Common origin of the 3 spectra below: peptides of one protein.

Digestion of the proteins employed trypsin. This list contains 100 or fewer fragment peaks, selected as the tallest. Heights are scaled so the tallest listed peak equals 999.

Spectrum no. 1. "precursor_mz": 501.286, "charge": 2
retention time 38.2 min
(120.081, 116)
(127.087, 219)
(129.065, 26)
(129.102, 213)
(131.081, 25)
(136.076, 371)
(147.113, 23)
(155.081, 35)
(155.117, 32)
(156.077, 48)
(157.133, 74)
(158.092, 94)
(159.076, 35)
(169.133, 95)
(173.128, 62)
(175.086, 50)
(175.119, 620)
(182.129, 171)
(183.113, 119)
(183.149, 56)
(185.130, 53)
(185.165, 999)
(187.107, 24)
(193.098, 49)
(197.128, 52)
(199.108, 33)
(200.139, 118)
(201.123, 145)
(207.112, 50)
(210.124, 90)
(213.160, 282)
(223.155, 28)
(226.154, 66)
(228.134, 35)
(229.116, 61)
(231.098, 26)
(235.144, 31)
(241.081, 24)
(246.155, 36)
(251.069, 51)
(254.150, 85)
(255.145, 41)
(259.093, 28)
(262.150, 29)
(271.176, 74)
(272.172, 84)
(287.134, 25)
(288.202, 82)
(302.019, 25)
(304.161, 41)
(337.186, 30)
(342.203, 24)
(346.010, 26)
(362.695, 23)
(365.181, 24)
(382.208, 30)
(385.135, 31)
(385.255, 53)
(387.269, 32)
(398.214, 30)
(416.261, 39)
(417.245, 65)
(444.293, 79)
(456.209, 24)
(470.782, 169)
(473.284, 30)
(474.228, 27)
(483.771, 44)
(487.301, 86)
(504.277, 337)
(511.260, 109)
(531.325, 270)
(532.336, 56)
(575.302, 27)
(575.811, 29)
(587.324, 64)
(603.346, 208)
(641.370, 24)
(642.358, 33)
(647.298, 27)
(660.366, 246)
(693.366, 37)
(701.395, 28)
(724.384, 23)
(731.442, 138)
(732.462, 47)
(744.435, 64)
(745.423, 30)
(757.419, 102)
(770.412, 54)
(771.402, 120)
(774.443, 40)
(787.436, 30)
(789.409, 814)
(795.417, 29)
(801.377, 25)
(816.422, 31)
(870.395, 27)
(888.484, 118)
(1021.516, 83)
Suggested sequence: LVEESGVIR
Reliability: 99%
Peak annotations:
y1-NH3	158.092
y1	175.119
a2	185.165
int VE-CO	201.123
b2	213.160
int VE	229.116
int EE-CO	231.098
int EE-H2O	241.081
int EE	259.093
y2-NH3	271.176
y2	288.202
b3	342.203
y3	387.269
y4	444.293
y5	531.325
y6-H2O	642.358
y6	660.366
y7-H2O	771.402
y7	789.409
y8	888.484

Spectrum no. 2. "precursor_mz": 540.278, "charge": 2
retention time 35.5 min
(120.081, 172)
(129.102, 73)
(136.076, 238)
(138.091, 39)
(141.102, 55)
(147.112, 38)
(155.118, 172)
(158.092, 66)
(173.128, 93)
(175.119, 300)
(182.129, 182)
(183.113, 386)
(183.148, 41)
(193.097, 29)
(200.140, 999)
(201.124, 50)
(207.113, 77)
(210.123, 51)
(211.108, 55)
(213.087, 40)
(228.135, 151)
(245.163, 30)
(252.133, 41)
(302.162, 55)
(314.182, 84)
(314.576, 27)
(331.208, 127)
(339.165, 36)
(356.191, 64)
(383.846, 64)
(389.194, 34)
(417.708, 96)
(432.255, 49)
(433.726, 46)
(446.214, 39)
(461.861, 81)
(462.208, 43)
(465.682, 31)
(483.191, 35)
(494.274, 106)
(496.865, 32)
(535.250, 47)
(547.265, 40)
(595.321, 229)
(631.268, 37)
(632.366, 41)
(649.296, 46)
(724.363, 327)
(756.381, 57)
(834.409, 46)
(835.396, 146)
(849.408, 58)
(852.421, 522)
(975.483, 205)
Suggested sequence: NLQETYGVR
Reliability: 99%
Peak annotations:
Y immonium	136.076
y1-NH3	158.092
y1	175.119
a2	200.140
b2-H2O	210.123
b2-NH3	211.108
b2	228.135
y3-NH3	314.182
y3	331.208
b3-NH3	339.165
b3	356.191
y7-H2O²⁺	417.708
y4	494.274
y5	595.321
y6	724.363
y7-H2O	834.409
y7-NH3	835.396
y7	852.421

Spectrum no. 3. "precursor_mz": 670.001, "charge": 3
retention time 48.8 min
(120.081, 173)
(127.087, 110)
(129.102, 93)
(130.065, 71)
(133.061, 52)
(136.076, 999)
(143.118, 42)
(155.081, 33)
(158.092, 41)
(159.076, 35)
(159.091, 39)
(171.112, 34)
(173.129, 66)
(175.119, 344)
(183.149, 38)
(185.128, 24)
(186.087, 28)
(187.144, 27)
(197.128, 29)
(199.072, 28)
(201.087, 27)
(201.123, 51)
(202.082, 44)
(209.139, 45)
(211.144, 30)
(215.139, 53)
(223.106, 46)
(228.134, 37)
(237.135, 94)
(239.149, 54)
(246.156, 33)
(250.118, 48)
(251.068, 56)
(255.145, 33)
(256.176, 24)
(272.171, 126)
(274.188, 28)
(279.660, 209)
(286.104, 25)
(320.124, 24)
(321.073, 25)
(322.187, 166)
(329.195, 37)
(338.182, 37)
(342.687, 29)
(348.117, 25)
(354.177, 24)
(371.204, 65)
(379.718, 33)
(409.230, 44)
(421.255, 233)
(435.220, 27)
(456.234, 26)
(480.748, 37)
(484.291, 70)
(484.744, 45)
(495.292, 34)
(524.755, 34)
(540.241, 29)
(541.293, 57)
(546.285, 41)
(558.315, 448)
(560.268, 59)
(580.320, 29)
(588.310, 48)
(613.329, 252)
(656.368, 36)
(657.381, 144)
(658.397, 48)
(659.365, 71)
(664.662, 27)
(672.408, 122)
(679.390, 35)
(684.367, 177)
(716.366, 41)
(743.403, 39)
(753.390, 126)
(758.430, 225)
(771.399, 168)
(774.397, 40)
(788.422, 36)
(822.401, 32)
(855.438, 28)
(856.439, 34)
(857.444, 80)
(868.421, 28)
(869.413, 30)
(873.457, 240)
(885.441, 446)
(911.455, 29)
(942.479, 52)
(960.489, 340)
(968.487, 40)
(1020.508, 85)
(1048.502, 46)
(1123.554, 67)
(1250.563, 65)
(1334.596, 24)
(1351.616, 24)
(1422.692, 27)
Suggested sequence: VRDIEASNYSDTVHVFR
Reliability: 99%
Peak annotations:
b2-NH3²⁺	120.081
Y immonium	136.076
y1-NH3	158.092
int AS	159.076
int TV-CO	173.129
y1	175.119
int EA	201.087
int TV	201.123
int SN	202.082
int VH-CO	209.139
int VH	237.135
b2-NH3	239.149
b2	256.176
y4²⁺	279.660
y2	322.187
y5²⁺	329.195
int TVH	338.182
b6²⁺	342.687
b3-NH3	354.177
b3	371.204
y6²⁺	379.718
y3	421.255
y8²⁺	480.748
b4	484.291
b9²⁺	524.755
y4-NH3	541.293
y4	558.315
b5	613.329
a6	656.368
y5	657.381
b6	684.367
a7	743.403
b7-H2O	753.390
y6	758.430
b7	771.399
y7-NH3	856.439
a8	857.444
b8-NH3	868.421
y7	873.457
b8	885.441
y8-H2O	942.479
y8	960.489
a9	1020.508
b9	1048.502
y9	1123.554
b11	1250.563
b12-NH3	1334.596
b12	1351.616

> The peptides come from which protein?
K Homology domain-containing protein (PTSG_00962, F2TY00, Salpingoeca rosetta).

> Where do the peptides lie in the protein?
VRDIEASNYSDTVHVFR (567-583), LVEESGVIR (745-753), NLQETYGVR (1117-1125).

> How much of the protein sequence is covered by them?
35 of 1231 residues (3%).